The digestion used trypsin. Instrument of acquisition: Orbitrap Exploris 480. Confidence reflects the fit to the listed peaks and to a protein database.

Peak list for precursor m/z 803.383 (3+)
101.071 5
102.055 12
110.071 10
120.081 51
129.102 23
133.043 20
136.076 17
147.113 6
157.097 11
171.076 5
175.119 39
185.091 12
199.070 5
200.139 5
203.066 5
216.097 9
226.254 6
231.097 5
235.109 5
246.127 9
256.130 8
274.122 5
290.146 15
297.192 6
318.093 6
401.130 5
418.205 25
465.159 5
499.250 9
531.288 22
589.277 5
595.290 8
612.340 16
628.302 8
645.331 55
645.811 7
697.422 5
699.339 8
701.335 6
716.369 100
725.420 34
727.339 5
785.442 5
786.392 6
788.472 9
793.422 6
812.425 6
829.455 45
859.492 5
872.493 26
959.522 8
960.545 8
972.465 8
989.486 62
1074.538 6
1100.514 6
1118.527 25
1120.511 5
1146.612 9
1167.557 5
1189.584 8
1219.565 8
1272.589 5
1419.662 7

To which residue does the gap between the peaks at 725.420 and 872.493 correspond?
The gap comes to 147.073. The residue that fits is phenylalanine (F), residue mass 147.068.

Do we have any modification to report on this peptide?
Yes, the peptide has carbamidomethylation on C14.

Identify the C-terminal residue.
That is arginine (R).

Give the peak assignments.
y1 +R = 175.12, y2 +D = 290.15, y3 +Q = 418.21, y4 +L = 531.29, y5 +N = 645.33, y6 +A = 716.37, y7 +L = 829.46, y8 +C(+57.02) = 989.49, y9 +E = 1118.53, y10 +T = 1219.57, b2 +SP = 185.09, b3 +A = 256.13, b5 +KD = 499.25, b6 +L = 612.34, b7 +L = 725.42, b8 +F = 872.49, b9 +S = 959.52, b10 +D = 1074.54, b11 +D = 1189.58, b11++ = 595.29, b12++ +T = 645.81, b13 +E = 1419.66, y5-NH3 = 628.30, y6-NH3 = 699.34, y7-NH3 = 812.43, y8-NH3 = 972.47, y9-H2O = 1100.51, b13-H2O++ = 701.34, a2 = 157.10, a7 = 697.42, internal-AK = 200.14, internal-SD = 203.07, internal-TE = 231.10, internal-FS = 235.11, internal-C(+57.02)L-CO = 246.13, internal-C(+57.02)L = 274.12, internal-PAK = 297.19, internal-SDD = 318.09, internal-FSDD = 465.16, Imm-Q = 101.07, Imm-E = 102.06, Imm-F = 120.08, Imm-C(cam) = 133.04

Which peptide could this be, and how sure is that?
SPAKDLLFSDDTEC(+57.02)LANLQDR (prob. 99%)

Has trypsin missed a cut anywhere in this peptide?
Missed cleavages: 1; C-terminal to K4.

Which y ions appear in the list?
y1, y2, y3, y4, y5, y6, y7, y8, y9 and y10.

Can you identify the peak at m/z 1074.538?
That's b10 at m/z 1074.538, in other words the first 10 residues (SPAKDLLFSD), charge 1+.

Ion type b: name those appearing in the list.
b2, b3, b5, b6, b7, b8, b9, b10, b11, b12 and b13.